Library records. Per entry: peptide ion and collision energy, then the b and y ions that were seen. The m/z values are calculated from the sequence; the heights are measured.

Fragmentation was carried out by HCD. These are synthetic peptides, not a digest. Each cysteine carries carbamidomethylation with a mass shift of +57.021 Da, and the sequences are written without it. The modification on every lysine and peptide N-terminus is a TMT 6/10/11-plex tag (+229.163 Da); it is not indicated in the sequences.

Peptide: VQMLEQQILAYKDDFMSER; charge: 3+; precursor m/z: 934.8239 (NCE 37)
669.3025,100 [y5]
175.1190,95 [y1]
830.4644,81 [b5]
329.2386,76 [b1]
701.4218,71 [b4]
784.3294,71 [y6]
958.5229,52 [b6]
457.2972,43 [b2]
588.3377,43 [b3]
1490.7147,38 [y10]
1067.5846,33 [b14++]
1086.5815,33 [b7]
1603.7987,33 [y11]
1051.5249,29 [y15++]
710.3424,24 [y9++]
802.4030,24 [y11++]
899.3564,24 [y7]
1108.0670,24 [y16++]
1199.6655,24 [b8]
1256.6143,19 [y8]

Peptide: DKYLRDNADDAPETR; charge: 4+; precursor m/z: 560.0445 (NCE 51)
276.1666,100 [y2]
175.1190,66 [y1]
573.2991,27 [y5]
433.2628,23 [b3++]
345.1971,20 [b1]
555.6263,19 [b10+++]
351.7312,17 [b2++]
502.2620,17 [y4]
489.8049,11 [b4++]
517.2840,11 [b9+++]
251.6346,9 [y4++]
405.2092,9 [y3]
688.3260,6 [y6]
832.9359,6 [b10++]
417.2484,5 [b6+++]
625.3689,3 [b6++]
775.4224,3 [b9++]
378.9060,2 [b5+++]
455.2627,2 [b7+++]
567.8554,1 [b5++]
682.3903,1 [b7++]
803.3530,1 [y7]

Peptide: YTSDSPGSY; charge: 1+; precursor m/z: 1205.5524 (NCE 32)
696.3402,100 [b4]
783.3722,34 [b5]
393.2336,23 [b1]
494.2812,16 [b2]
423.1874,10 [y4]
581.3132,9 [b3]
1024.4785,6 [b8]
937.4465,5 [b7]
510.2195,2 [y5]
880.4250,2 [b6]
269.1132,1 [y2]

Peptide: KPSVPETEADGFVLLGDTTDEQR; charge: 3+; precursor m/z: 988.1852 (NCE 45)
587.4281,100 [b1]
432.2201,49 [y3]
303.1775,48 [y2]
175.1190,45 [y1]
386.2601,44 [b3++]
749.3424,44 [y6]
435.7943,43 [b4++]
548.8420,43 [b6++]
870.5813,33 [b4]
663.8871,31 [b8++]
771.5129,25 [b3]
756.9191,23 [b10++]
921.3908,23 [y8]
599.3658,19 [b7++]
785.4299,18 [b11++]
1034.4749,16 [y9]
699.4056,15 [b9++]
1147.5590,13 [y10]
294.2177,12 [b1++]
1096.6766,7 [b6]
1246.6273,7 [y11]
547.2471,6 [y4]
684.4809,5 [b2]
484.3207,4 [b5++]
648.2947,4 [y5]
864.3694,4 [y7]
1450.7173,4 [y13]
342.7441,2 [b2++]